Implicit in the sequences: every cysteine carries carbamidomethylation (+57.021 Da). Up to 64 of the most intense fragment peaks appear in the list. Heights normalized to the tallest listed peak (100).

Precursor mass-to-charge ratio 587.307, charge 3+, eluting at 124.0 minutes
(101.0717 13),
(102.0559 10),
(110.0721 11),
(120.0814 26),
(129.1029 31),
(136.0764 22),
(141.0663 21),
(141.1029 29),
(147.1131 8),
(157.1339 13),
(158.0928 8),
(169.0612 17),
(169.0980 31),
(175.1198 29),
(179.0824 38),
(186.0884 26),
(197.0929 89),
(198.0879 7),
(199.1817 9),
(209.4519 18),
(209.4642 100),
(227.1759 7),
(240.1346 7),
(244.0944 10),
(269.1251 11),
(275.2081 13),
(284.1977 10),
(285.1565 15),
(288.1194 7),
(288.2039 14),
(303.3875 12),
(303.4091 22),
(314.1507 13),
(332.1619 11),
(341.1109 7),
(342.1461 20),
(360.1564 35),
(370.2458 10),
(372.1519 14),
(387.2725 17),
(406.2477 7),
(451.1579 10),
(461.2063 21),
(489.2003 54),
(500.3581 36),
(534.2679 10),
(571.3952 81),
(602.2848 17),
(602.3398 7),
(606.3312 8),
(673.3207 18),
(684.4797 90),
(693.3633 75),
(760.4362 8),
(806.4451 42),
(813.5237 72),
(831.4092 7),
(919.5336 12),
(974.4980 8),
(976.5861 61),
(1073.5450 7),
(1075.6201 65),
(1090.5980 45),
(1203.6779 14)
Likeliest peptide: ANGDQAIGNLISEAMKK - 0.99
Modified residues: none
Elemental formula: C73H126N22O26S
Source protein: Heat shock protein 60A (Hsp60A, O02649)
Protein's organism: Drosophila melanogaster
Cleavage: one end was not made by the enzyme
Labelled peaks: Imm-Q 101.07; Imm-E 102.06; y1-H2O 129.10; y1 147.11; a2 158.09; b2-NH3 169.06; b2 186.09; y2 275.21; b4-NH3 341.11; y3 406.25; y11^2+ 602.34; y5 606.33; y6 693.36; y7 806.45; y8 919.53; y10 1090.60; y11 1203.68

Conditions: The sample was sourced from Drosophila melanogaster. Proteolytic enzyme: trypsin. Tandem mass spectra were obtained by HCD.